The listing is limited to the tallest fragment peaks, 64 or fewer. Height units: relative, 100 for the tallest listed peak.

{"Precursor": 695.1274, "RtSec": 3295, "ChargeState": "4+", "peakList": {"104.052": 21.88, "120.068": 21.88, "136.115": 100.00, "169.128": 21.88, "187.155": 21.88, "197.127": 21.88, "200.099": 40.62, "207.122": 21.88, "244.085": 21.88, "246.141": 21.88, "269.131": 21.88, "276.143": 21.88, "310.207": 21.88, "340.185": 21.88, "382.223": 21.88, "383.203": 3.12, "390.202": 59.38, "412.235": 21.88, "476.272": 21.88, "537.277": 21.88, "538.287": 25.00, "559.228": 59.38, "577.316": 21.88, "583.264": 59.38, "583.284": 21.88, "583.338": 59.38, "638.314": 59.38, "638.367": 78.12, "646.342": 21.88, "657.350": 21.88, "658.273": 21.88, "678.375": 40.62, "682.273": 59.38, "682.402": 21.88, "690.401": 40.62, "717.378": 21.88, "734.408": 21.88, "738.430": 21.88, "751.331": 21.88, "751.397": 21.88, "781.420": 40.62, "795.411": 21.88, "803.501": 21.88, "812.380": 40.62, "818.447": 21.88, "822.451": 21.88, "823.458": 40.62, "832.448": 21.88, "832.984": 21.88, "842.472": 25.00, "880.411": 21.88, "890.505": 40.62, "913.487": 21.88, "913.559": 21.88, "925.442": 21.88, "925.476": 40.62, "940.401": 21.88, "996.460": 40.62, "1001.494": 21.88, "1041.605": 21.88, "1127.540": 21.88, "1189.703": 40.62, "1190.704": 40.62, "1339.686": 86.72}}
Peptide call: LGNEASISQTIPVKPGSLYALTFGASR (prob. 90%)
Mods: none; Monoisotopic mass: 2776.4759 Da; Precursor error: +1.6 ppm; Measured neutral mass: 2776.480 Da
Identified fragments: y5++ at 269.131 | y4 at 390.202 | y5 at 537.277 | y6 at 638.314 | y14++ at 734.408 | y7 at 751.397 | y8 at 822.451 | y16-H2O++ at 823.458 | y16++ at 832.448 | b10 at 1001.494 | y13 at 1339.686

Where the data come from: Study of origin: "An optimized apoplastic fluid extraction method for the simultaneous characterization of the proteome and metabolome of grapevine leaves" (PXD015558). Species: Vitis vinifera. Conditions of this sample: material: leaf apoplastic fluid; extract: apoplastic proteins, methanol/ammonium acetate precipitated, in-gel trypsin digest. Digested with trypsin. The measurements were made on TripleTOF 6600.